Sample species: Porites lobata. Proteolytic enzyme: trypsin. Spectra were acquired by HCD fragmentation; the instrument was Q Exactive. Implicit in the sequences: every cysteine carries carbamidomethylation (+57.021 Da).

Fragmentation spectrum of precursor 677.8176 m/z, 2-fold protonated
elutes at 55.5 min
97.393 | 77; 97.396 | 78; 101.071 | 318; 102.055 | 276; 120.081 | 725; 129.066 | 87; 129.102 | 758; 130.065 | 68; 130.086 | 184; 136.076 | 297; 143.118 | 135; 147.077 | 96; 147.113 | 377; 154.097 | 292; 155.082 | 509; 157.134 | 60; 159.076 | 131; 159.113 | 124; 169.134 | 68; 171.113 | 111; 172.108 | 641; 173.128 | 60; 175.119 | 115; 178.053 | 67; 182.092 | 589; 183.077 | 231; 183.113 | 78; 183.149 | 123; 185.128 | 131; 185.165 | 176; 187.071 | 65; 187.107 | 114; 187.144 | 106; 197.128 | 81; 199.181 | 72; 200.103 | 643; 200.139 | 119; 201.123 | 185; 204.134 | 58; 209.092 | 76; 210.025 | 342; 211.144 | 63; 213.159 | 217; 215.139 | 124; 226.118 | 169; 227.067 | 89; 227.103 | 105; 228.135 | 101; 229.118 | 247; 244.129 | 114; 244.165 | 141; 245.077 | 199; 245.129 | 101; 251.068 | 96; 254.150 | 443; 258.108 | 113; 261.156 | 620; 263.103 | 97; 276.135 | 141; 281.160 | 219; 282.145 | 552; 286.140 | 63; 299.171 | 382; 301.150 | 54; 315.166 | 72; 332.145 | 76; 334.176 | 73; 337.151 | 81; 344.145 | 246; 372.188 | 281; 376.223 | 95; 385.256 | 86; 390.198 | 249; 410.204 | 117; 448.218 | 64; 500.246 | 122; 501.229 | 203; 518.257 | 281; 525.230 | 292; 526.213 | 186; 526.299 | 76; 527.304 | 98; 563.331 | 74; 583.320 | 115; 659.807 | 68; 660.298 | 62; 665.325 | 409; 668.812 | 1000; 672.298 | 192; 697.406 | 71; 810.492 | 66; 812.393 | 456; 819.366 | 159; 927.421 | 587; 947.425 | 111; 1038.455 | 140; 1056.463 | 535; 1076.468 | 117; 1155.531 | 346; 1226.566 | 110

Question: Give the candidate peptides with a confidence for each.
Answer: QAVEDFFQENK
Match probability: 99%

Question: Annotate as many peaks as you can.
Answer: 668.812 precursor-18^2, 129.102 y(1)-18, 120.081 immonium F, 200.103 b(2), 172.108 a(2), 261.156 y(2), 182.092 b(2)-18, 927.421 y(7), 282.145 b(3)-17, 1056.463 y(8), 812.393 y(6), 665.325 y(5), 299.171 b(3), 147.113 y(1), 1155.531 y(9), 101.071 a(1), 525.230 b(5)-18, 372.188 y(3)-18, 518.257 y(4), 102.055 immonium E, 390.198 y(3), 229.118 internal VE, 344.145 internal VED, 183.077 b(2)-17, 281.160 b(3)-18, 501.229 y(4)-17, 245.077 internal ED, 672.298 b(6)-18, 526.213 b(5)-17, 201.123 internal VE-28, 130.086 y(1)-17, 819.366 b(7)-18, 276.135 internal FQ, 1038.455 y(8)-18, 143.118 internal AV-28, 500.246 y(4)-18, 410.204 b(4)-18, 1076.468 b(9)-18, 244.129 y(2)-17, 258.108 internal QE, 947.425 b(8)-18, 171.113 internal AV, 1226.566 y(10), 263.103 internal DF, 227.067 internal ED-18

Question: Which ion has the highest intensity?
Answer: The signal at m/z 668.812 corresponds to precursor-18^2, namely the whole peptide after loss of water.

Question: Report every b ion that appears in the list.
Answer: b2 and b3.